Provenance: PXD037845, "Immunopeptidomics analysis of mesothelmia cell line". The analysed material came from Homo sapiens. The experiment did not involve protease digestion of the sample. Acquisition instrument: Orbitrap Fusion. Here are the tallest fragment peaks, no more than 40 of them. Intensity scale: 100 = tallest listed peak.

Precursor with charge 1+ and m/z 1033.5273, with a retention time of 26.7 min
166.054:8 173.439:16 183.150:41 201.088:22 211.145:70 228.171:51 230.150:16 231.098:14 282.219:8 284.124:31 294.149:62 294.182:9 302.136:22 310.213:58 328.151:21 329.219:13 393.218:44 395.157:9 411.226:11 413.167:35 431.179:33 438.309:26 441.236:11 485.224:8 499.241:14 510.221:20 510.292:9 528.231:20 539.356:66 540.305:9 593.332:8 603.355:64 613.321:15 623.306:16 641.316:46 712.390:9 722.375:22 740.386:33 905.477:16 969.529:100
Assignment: AETEPIVKM(ox)
ID confidence: almost certain
Other possibilities: n/a
PTMs: oxidation on M9; Chemical formula: C44H76N10O16S; Monoisotopic mass: 1032.5161 Da; Intensity explained: 86%; Backbone bonds with an ion: 7 of 8; Protein match: Eukaryotic translation initiation factor 3 subunit E (EIF3E, P60228); Position in protein: 86-94; Precursor neutral mass: 1032.520 Da; Order not fixed by the main ion series: A1-E2
Fragment annotation: y1 +M(ox) (166.054); y2 +K (294.149); y3 +V (393.218); y5 +PI (603.355); b2 +AE (201.088); b3 +T (302.136); b4 +E (431.179); b5 +P (528.231); b6 +I (641.316); b7 +V (740.386); y2-64 (230.150); y3-64 (329.219); y5-64 (539.356); b4-18 (413.167); b5-18 (510.221); b6-18 (623.306); b7-18 (722.375); a6 (613.321); a7 (712.390); prec-64 (969.529); internal PI-28 (183.150); internal PI (211.145); internal VK (228.171); internal ET (231.098); internal PIV (310.213); internal TEP (328.151); internal PIVK (438.309); internal TEPI (441.236)